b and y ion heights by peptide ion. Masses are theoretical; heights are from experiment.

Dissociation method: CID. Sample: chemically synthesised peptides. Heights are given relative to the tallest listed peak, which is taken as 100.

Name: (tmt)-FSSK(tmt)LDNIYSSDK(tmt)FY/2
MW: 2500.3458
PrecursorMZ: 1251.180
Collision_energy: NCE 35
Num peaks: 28
464.271 2 b2
551.303 1 b3
625.861 2 b7++
682.403 1 b8++
686.407 53 y3
763.935 1 b9++
801.434 5 y4
888.466 7 y5
908.561 24 b4
975.498 19 y6
976.032 6 y12++
1019.549 4 y13++
1021.645 10 b5
1063.065 11 y14++
1087.109 32 b13++
1136.672 100 b6
1138.562 27 y7
1160.643 25 b14++
1250.714 3 b7
1363.799 16 b8
1365.689 64 y9
1480.716 11 y10
1526.862 12 b9
1593.800 8 y11
1613.894 3 b10
1700.926 2 b11
1815.953 44 b12
1951.058 1 y12

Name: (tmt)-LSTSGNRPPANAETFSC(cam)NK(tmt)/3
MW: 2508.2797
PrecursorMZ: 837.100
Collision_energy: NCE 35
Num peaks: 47
343.254 21 b1
376.276 13 y1
430.286 10 b2
442.729 1 y5++
473.269 33 b7++
490.319 11 y2
493.252 1 y6++
531.334 9 b3
570.322 2 b9++
605.841 4 b10++
618.366 9 b4
650.349 17 y3
662.862 16 b11++
675.387 6 b5
685.832 3 y10++
698.381 12 b12++
734.359 4 y11++
737.381 34 y4
762.902 30 b13++
782.885 43 y12++
789.430 10 b6
813.426 22 b14++
860.936 4 y13++
884.450 17 y5
886.960 16 b15++
917.957 5 y14++
930.476 15 b16++
945.531 15 b7
946.468 24 y15++
985.497 37 y6
989.984 20 y16++
1010.491 10 b17++
1040.508 26 y17++
1042.584 1 b8
1067.513 25 b18++
1084.024 100 y18++
1114.540 8 y7
1185.577 7 y8
1210.674 2 b10
1299.620 5 y9
1324.717 2 b11
1370.657 2 y10
1395.754 1 b12
1467.710 3 y11
1524.797 4 b13
1564.763 20 y12
1625.844 1 b14

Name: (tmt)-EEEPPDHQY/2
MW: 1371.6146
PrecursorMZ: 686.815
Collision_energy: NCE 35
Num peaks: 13
310.140 4 y2
359.213 2 b1
447.199 10 y3
488.255 8 b2
532.248 33 b7++
596.278 100 b8++
617.298 50 b3
659.278 3 y5
714.351 4 b4
756.331 36 y6
885.374 1 y7
926.430 32 b6
1063.489 22 b7

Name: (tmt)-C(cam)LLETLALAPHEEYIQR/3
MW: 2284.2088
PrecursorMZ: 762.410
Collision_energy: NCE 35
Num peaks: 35
303.178 2 y2
390.201 2 b1
416.262 6 y3
419.209 1 y6++
487.738 22 y7++
503.285 7 b2
536.265 45 y8++
579.325 13 y4
616.369 13 b3
628.325 5 y10++
663.844 9 y11++
708.367 17 y5
720.386 12 y12++
724.910 16 b11++
745.412 22 b4
770.910 2 y13++
789.432 9 b12++
835.431 2 y14++
837.410 23 y6
846.459 26 b5
853.953 3 b13++
891.973 6 y15++
935.485 6 b14++
948.515 10 y16++
959.543 10 b6
974.469 11 y7
992.027 3 b15++
1030.580 40 b7
1056.056 7 b16++
1071.522 100 y8
1142.559 16 y9
1143.665 28 b8
1214.702 26 b9
1255.643 6 y10
1326.680 4 y11

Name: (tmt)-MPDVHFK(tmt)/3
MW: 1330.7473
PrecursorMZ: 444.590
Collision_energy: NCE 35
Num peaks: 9
330.705 16 y3++
361.211 1 b1
376.276 9 y1
380.239 100 y4++
405.212 16 b5++
478.747 2 b6++
523.344 31 y2
573.290 56 b3
672.359 9 b4

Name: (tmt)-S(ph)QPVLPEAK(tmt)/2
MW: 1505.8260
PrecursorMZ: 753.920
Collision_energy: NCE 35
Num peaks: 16
376.276 11 y1
397.169 14 b1
447.313 21 y2
491.810 1 y7++
525.227 5 b2
576.355 2 y3
622.280 2 b3
673.408 100 y4
721.348 19 b4
786.492 23 y5
834.432 51 b5
885.561 3 y6
982.613 92 y7
1060.528 10 b7
1110.672 20 y8
1131.565 5 b8

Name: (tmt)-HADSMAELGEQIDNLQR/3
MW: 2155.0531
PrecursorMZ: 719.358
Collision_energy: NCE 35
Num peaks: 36
303.178 18 y2
386.186 3 b5++
416.262 15 y3
421.705 6 b6++
443.741 2 y7++
508.262 2 y8++
530.305 23 y4
536.773 4 y9++
542.768 31 b8++
553.293 2 b3
571.279 20 b9++
593.315 11 y10++
635.800 40 b10++
640.325 4 b4
645.331 49 y5
657.836 5 y11++
693.355 3 y12++
699.830 74 b11++
756.372 52 b12++
758.416 26 y6
771.366 6 b5
813.885 32 b13++
842.403 8 b6
859.904 1 y15++
870.907 23 b14++
886.474 14 y7
895.423 2 y16++
927.449 75 b15++
971.445 15 b7
991.478 100 b16++
1015.517 7 y8
1072.538 16 y9
1084.529 7 b8
1141.551 3 b9
1185.622 2 y10
1270.594 3 b10

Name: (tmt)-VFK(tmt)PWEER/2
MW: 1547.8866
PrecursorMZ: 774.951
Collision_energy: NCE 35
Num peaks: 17
304.162 57 y2
329.239 30 b1
433.204 4 y3
476.307 15 b2
537.301 6 y6++
558.852 13 b5++
610.835 30 y7++
619.283 6 y4
623.373 36 b6++
687.895 55 b7++
716.336 100 y5
833.565 85 b3
1073.594 23 y6
1116.697 9 b5
1220.662 70 y7
1245.740 89 b6
1374.782 55 b7

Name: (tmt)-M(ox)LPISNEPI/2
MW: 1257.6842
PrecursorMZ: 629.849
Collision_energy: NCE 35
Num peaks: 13
229.155 42 y2
358.197 3 y3
377.206 2 b1
472.240 3 y4
490.290 13 b2
559.272 20 y5
587.342 1 b3
700.427 35 b4
769.409 9 y7
787.459 7 b5
882.493 1 y8
901.501 8 b6
1030.544 100 b7